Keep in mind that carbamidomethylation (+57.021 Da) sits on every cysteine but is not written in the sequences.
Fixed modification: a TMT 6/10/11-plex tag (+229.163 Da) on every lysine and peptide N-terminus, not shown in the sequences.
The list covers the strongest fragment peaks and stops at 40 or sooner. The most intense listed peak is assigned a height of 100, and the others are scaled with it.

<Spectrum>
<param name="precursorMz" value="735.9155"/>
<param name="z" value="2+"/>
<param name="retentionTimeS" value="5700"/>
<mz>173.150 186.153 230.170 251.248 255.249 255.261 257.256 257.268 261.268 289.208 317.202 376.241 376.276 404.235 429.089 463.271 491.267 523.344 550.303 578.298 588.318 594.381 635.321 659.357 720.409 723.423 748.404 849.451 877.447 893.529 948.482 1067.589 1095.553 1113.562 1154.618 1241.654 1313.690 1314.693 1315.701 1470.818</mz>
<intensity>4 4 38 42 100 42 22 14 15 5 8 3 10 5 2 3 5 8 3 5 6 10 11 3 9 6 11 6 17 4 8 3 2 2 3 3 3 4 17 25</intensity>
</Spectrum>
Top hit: SSSSGLEAFK
Confidence: 99%
Modified residues: only the fixed ones
Chemical formula: C59[13C]8H109N13[15N]2O21
Calculated monoisotopic mass: 1469.8132 Da
Mass error: +2.2 ppm
Bonds covered: 9 of 9
Source protein: Sterol carrier protein 2 (A0A3Q2CYW3)
Protein positions: 414-423
Taxon: Cyprinodon variegatus
Observed mass: 1469.816 Da
Order taken from the database: none
Assigned peaks: [(230.170, "tag ion"), (289.208, "a1+"), (317.202, "b1+"), (376.241, "a2+"), (376.276, "y1+"), (404.235, "b2+"), (463.271, "a3+"), (491.267, "b3+"), (523.344, "y2+"), (550.303, "a4+"), (578.298, "b4+"), (594.381, "y3+"), (635.321, "b5+"), (720.409, "a6+"), (723.423, "y4+"), (748.404, "b6+"), (849.451, "a7+"), (877.447, "b7+"), (893.529, "y6+"), (948.482, "b8+"), (1067.589, "y8+"), (1095.553, "b9+"), (1154.618, "y9+"), (1470.818, "p+")]

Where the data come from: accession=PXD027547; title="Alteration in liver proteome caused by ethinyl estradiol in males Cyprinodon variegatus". The sample was taken from Cyprinodon variegatus. The sample: run type: fraction series; material: liver; sex: male; TMT mix: 5 ethinyl estradiol 100 ng/L pools and 5 solvent control (DMSO) pools; time: 7 days exposure. Digestion: trypsin. Which instrument? LTQ Orbitrap Elite.